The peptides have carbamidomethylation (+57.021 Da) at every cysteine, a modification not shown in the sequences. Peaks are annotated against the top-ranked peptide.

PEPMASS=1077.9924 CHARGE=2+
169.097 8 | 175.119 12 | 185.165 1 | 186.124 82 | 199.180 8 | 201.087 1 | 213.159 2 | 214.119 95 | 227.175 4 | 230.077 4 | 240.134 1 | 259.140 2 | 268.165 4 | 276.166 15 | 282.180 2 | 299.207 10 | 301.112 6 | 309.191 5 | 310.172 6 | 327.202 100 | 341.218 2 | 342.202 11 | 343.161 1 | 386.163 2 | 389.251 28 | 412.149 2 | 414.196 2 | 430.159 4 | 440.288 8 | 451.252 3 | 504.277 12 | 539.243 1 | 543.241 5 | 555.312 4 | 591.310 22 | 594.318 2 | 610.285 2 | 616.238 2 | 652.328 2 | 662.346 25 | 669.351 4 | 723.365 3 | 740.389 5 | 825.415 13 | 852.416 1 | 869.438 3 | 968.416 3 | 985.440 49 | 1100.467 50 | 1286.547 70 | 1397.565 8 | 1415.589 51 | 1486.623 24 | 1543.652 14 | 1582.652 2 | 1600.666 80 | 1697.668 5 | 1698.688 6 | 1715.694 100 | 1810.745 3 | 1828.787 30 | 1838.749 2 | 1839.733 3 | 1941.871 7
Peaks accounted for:
  327.202 b3+
  1715.694 y15+
  214.119 b2+
  186.124 a2+
  1600.666 y14+
  1286.547 y10+
  1415.589 y11+
  1100.467 y9+
  985.440 y8+
  1828.787 y16+
  389.251 y3+
  662.346 y6+
  1486.623 y12+
  591.310 y5+
  276.166 y2+
  1543.652 y13+
  825.415 y7+
  504.277 y4+
  175.119 y1+
  342.202 internal LLD
  299.207 a3+
  440.288 b4+
  199.180 internal LL-CO
  1941.871 y17+
  301.112 internal DGGA
  309.191 b3-H2O+
  740.389 b8+
  227.175 internal LL
  669.351 b7+
  230.077 internal DGG
  555.312 b5+
  723.365 b8-NH3+
  869.438 b9+
  968.416 y8-NH3+
  259.140 y2-NH3+
  1582.652 y14-H2O+
  213.159 internal VL
  652.328 b7-NH3+
  185.165 internal VL-CO
  343.161 internal LDGG
  201.087 internal AE
  852.416 b9-NH3+
Leading candidate: NVLLDGGAEWDCYASDITR
How sure: confident, 99%
Modifications: only the fixed ones | Theoretical neutral mass: 2153.9688 Da | Mass error: +0.7 ppm | Share of listed intensity explained: 93% | Bonds covered: 17 of 18 | Order not shown by the fragments: N1-V2

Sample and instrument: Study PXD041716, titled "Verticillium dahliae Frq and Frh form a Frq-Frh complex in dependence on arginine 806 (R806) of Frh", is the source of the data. The biological material was derived from Verticillium dahliae JR2. Conditions of this sample: strain: JR2; material: mycelium; medium: simulated xylem medium; time: 2 days; extract: GFP pull-down eluate. Proteolysis: trypsin. Data acquired on Q Exactive HF. Where isotope peaks gave a fragment's charge, it was converted to its singly charged m/z.